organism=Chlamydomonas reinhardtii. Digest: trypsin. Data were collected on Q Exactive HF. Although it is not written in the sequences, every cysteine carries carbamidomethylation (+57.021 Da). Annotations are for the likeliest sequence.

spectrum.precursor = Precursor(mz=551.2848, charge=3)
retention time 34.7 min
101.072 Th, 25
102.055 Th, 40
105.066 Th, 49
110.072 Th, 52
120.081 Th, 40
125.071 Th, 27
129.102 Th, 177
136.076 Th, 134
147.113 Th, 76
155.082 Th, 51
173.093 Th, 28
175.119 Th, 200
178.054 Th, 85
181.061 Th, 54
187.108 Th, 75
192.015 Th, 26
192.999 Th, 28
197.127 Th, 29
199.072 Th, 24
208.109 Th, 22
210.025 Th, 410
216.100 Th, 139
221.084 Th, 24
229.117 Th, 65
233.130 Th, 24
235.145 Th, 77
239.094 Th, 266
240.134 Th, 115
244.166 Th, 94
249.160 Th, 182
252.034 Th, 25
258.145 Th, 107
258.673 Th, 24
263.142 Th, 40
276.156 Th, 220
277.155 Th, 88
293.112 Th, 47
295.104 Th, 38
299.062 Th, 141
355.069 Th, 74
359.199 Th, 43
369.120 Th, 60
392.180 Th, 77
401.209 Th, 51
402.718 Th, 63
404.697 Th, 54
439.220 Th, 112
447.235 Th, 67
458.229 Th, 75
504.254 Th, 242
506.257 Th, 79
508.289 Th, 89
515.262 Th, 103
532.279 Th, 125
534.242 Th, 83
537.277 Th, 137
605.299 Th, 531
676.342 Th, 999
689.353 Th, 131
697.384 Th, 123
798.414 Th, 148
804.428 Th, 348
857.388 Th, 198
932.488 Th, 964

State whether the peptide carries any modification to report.
No, none to report.

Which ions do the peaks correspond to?
175.119,y1
447.235,y4
504.254,y5
605.299,y6
676.342,y7
804.428,y8
402.718,y8^2+
932.488,y9
216.100,b2
458.229,y9-NH3^2+
199.072,b2-NH3
515.262,b9-H2O^2+
155.082,int. AT-H2O
173.093,int. AT
229.117,int. VE
392.180,int. YVE
101.072,imm(Q)
102.055,imm(E)
136.076,imm(Y)

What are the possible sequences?
- SQYVELQKATGGQSR | high, 99%

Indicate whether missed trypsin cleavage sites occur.
The sequence shows 1: after K8.

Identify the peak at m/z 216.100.
Ion b2 is the peak at m/z 216.100: the first 2 residues (SQ), charge 1+.

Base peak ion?
m/z 676.342 is labelled y7, which refers to the last 7 residues (ATGGQSR), charge 1+.